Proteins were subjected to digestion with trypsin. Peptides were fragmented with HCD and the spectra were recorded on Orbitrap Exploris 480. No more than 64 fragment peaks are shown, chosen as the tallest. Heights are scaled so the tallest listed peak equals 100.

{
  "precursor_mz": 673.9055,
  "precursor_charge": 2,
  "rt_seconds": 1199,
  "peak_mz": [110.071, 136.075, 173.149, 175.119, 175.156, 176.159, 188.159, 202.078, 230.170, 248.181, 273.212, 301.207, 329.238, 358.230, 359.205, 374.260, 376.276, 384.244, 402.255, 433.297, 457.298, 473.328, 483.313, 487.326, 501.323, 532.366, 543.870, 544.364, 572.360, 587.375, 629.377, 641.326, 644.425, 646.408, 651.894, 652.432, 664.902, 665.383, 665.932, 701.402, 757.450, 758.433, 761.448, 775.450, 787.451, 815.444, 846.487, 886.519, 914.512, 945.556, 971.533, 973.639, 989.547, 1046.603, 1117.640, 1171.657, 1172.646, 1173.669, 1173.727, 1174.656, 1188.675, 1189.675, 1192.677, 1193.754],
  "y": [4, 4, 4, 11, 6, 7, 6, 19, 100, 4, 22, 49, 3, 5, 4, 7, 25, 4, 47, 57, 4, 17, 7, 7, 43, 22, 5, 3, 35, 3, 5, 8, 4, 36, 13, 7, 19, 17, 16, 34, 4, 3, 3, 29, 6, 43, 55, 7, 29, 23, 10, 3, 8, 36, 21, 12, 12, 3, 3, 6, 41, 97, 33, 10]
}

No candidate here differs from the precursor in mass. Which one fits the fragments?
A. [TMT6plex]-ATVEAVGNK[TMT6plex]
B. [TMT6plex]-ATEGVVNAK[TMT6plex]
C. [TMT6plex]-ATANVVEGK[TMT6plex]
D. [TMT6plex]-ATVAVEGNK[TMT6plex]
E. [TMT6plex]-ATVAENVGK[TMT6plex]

E
b and y ions matched to peaks: 10 for A, 6 for B, 8 for C, 10 for D and 16 for E.

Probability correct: 0.99
Fragment matches: 376.276 [y1], 433.297 [y2], 532.366 [y3], 646.408 [y4], 775.450 [y5], 846.487 [y6], 945.556 [y7], 1046.603 [y8], 301.207 [b1], 402.255 [b2], 501.323 [b3], 572.360 [b4], 701.402 [b5], 815.444 [b6], 914.512 [b7], 971.533 [b8], 629.377 [y4-NH3], 384.244 [b2-H2O], 483.313 [b3-H2O], 273.212 [a1], 374.260 [a2], 473.328 [a3], 544.364 [a4], 787.451 [a6], 886.519 [a7], 664.902 [precursor-H2O(2+)], 230.170 [tag ion]